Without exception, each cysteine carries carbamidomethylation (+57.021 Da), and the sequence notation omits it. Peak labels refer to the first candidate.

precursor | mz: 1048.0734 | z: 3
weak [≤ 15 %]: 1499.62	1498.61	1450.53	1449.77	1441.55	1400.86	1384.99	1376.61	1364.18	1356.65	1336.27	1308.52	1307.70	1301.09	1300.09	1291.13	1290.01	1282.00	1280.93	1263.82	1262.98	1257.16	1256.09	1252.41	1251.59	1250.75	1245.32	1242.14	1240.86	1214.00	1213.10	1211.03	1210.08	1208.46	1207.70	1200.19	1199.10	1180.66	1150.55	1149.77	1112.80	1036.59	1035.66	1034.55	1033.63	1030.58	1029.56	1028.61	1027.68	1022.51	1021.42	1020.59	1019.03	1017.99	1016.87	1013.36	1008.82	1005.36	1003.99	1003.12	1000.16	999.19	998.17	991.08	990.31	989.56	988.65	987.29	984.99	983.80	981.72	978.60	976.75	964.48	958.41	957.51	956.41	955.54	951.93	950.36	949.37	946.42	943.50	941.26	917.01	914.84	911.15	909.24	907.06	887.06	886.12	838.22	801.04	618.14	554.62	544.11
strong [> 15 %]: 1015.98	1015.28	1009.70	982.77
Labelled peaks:
ion	m/z
y22++	1300.09
b21-H3PO4++	1214.00
b25-H3PO4++	1449.77
prec-H3PO4+++	1015.28
Candidate: (+42.01)-MEQLSDEEIDHGAEEDS(+79.97)DKEDQDLDK
Probability: 0.90
Lower-ranked matches: none close
PTMs: acetylation on the N-terminus and phosphorylation on S17
Elemental formula: C122H189N32O61PS
Theoretical neutral mass: 3141.2129 Da
Error: -4.6 ppm
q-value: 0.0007
Protein: Ras association (RalGDS/AF-6) and pleckstrin homology domains 1 (Raph1, F2Z3U3)
Precursor neutral mass: 3141.198 Da
Order not shown by the fragments: M1-L4, S5-K26

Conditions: Sample origin: Mus musculus. Global hippocampal phosphoproteome profiling of the 5XFAD familial Alzheimer's disease mouse model versus wild-type mice across three ages (three, six and nine months) with equal numbers of males and females. These runs belong to the nine-month time point. Experimental condition: material: hippocampus; time: 9 months of age; extract: TiO2-enriched phosphopeptides. The protein sample was treated with trypsin for digestion. The instrument in this experiment was LTQ Orbitrap Elite; ions were fragmented by CID. The fragment scans are low resolution (about ±0.5 m/z).